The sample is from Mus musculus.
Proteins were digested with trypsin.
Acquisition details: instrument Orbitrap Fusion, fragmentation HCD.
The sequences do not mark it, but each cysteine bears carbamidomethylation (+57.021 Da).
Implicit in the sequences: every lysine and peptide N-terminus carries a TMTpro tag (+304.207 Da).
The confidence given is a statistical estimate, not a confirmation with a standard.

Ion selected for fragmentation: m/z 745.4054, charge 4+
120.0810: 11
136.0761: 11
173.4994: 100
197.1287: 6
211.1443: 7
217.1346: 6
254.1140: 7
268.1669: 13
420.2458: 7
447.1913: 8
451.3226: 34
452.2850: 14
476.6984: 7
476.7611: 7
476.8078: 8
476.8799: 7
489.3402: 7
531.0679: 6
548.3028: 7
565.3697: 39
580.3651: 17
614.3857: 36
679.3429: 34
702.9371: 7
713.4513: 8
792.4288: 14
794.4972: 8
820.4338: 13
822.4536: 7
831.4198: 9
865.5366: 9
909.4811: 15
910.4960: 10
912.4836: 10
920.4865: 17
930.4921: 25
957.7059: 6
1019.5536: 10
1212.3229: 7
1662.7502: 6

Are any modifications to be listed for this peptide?
No modifications to list.

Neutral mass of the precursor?
2977.592 Da, the result of (m/z minus 1.00728) times 4.

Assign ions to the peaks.
y1 +K at 451.3226 | y2 +E at 580.3651 | y4 +TL at 794.4972 | y5 +A at 865.5366 | b1 +D at 420.2458 | b2 +Q at 548.3028 | b3 +M at 679.3429 | b4 +L at 792.4288 | b5 +Q at 920.4865 | b6 +V at 1019.5536

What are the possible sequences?
DQMLQVQNSTEPDPLLATLEK
Match confidence: 99%
Also possible: none in contention

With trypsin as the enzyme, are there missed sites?
The peptide contains none.